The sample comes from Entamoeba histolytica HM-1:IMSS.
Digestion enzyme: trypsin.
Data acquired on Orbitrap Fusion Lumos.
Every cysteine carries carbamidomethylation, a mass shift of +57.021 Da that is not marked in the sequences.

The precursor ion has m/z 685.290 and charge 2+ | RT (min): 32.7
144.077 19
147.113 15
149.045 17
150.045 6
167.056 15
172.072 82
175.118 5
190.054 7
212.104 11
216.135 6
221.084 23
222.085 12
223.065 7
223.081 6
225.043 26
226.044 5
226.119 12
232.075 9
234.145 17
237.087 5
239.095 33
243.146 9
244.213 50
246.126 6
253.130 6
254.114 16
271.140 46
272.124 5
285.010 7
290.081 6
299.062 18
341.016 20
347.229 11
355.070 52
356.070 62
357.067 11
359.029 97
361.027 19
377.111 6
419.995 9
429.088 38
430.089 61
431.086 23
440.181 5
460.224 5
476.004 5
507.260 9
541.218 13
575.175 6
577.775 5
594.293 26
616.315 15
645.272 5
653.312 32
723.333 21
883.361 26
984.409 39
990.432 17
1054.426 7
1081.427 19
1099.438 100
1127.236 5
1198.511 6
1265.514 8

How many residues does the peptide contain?
The peptide has 12 residues.

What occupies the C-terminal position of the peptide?
K (lysine).

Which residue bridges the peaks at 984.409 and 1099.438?
Difference 115.029, in line with aspartate (D) (residue mass 115.027).

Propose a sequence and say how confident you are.
NGVDTCESCLSK
Reliability: 0.99

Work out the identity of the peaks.
- a2, 144.08
- y1, 147.11
- b2, 172.07
- y2-H2O, 216.14
- y2, 234.15
- a3, 243.15
- b3-H2O, 253.13
- b3-NH3, 254.11
- b3, 271.14
- int(GVD), 272.12
- y3, 347.23
- int(DTC), 377.11
- y4, 507.26
- y9-H2O 2+, 541.22
- y5, 594.29
- y6, 723.33
- y7, 883.36
- y8, 984.41
- y9-H2O, 1081.43
- y9, 1099.44
- y10, 1198.51

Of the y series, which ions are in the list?
y1, y2, y3, y4, y5, y6, y7, y8, y9 and y10.

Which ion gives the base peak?
m/z 1099.438 is labelled y9, which refers to the last 9 residues (DTCESCLSK), charge 1+.

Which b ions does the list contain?
b2 and b3.